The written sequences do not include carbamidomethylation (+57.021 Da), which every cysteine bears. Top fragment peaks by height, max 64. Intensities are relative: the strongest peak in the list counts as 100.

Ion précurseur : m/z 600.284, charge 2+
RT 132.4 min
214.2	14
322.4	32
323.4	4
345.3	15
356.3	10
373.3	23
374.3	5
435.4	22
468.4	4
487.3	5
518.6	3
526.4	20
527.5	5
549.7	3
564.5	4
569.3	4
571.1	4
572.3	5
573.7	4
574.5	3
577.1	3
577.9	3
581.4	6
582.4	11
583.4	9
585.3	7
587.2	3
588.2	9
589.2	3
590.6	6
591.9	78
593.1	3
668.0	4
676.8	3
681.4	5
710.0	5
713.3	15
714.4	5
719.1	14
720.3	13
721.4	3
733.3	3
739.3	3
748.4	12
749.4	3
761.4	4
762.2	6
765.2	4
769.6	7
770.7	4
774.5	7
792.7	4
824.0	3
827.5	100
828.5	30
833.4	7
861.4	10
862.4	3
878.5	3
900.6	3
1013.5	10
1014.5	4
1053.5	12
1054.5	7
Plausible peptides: {"WWNDYIFR": "98%"}
Mods: none
Cleavages seen: 5 of 7
Fragment annotation:
214.2	14 (n/a)
322.4	32 (y2)
323.4	4 (n/a)
345.3	15 (a2)
356.3	10 (n/a)
373.3	23 (b2)
374.3	5 (b2 iso1)
435.4	22 (y3)
468.4	4 (n/a)
487.3	5 (b3)
518.6	3 (n/a)
526.4	20 (n/a)
527.5	5 (n/a)
549.7	3 (n/a)
564.5	4 (n/a)
569.3	4 (n/a)
571.1	4 (n/a)
572.3	5 (n/a)
573.7	4 (n/a)
574.5	3 (n/a)
577.1	3 (n/a)
577.9	3 (n/a)
581.4	6 (y4-17)
582.4	11 (n/a)
583.4	9 (n/a)
585.3	7 (b4-17)
587.2	3 (n/a)
588.2	9 (n/a)
589.2	3 (n/a)
590.6	6 (n/a)
591.9	78 (n/a)
593.1	3 (n/a)
668.0	4 (n/a)
676.8	3 (n/a)
681.4	5 (n/a)
710.0	5 (n/a)
713.3	15 (y5)
714.4	5 (y5 iso1)
719.1	14 (n/a)
720.3	13 (n/a)
721.4	3 (n/a)
733.3	3 (n/a)
739.3	3 (n/a)
748.4	12 (b5-17)
749.4	3 (b5-17 iso1)
761.4	4 (n/a)
762.2	6 (n/a)
765.2	4 (n/a)
769.6	7 (n/a)
770.7	4 (n/a)
774.5	7 (n/a)
792.7	4 (n/a)
824.0	3 (n/a)
827.5	100 (y6)
828.5	30 (y6 iso1)
833.4	7 (n/a)
861.4	10 (b6-17)
862.4	3 (b6-17 iso1)
878.5	3 (b6)
900.6	3 (n/a)
1013.5	10 (y7)
1014.5	4 (y7 iso1)
1053.5	12 (n/a)
1054.5	7 (n/a)

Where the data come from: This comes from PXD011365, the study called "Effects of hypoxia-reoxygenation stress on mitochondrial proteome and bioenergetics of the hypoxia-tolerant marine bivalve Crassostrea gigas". The sample material stems from Magallana gigas. The proteins underwent trypsin digestion. For these spectra the fragmentation method was CID. MS2 resolution: low (0.5 m/z tolerance).